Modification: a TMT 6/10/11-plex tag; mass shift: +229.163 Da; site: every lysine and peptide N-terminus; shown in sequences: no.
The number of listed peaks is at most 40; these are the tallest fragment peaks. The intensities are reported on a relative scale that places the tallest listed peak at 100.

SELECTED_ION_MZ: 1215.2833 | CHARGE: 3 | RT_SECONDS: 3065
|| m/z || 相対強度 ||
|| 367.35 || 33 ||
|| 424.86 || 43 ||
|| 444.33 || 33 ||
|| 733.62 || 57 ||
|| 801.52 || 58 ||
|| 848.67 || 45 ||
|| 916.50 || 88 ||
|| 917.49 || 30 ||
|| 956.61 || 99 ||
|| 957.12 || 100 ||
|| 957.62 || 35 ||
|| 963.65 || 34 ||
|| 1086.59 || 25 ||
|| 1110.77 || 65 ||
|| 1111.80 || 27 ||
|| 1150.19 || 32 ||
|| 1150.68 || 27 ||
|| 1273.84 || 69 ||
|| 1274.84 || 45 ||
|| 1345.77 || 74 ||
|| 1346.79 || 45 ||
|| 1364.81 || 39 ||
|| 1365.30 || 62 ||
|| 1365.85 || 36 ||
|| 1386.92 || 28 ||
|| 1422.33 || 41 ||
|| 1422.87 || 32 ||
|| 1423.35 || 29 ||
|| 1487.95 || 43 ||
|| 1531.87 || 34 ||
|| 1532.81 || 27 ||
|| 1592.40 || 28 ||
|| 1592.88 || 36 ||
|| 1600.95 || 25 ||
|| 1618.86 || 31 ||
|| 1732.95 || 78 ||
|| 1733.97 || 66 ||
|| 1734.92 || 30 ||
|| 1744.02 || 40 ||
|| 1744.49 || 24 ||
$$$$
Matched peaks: 733.62 y2, 367.35 y2^2, 848.67 y3, 424.86 y3^2, 963.65 y4, 1110.77 y5, 1273.84 y6, 1386.92 y7, 1487.95 y8, 1744.02 y10, 956.61 y12^2, 1150.19 y15^2, 1364.81 y19^2, 1422.33 y20^2, 1600.95 y23^2, 444.33 b2, 801.52 b5, 916.50 b6, 1345.77 b10, 1531.87 b11, 1618.86 b12, 1732.95 b13, 1086.59 b8-H2O, 917.49 b6 M+1, 1111.80 y5 M+1, 1274.84 y6 M+1, 1346.79 b10 M+1, 1532.81 b11 M+1, 1733.97 b13 M+1
Sequence: VDQNDN[Deamidated]TSLQWSNPAQQTLYFDDKK
Confidence: very likely
Could also be: none
Modified residues: deamidation on N6
Molecular formula: C152[13C]12H250N37[15N]3O53
Share of listed intensity explained: 75%
Taxon: Mus musculus
Order not shown by the fragments: V1-D2, Q3-D5, T7-Q10, P14-A15

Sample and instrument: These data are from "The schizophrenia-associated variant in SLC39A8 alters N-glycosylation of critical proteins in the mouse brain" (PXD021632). Derived from Mus musculus. Experimental condition: material: cerebral cortex; time: adult; extract: N-glycopeptides (HILIC and multi-lectin enrichment, PNGase F deglycosylated); fraction: 9. The peptides result from digestion with trypsin. Data were collected with CID fragmentation on Orbitrap Fusion Lumos. Fragment m/z values are accurate only to about 0.5.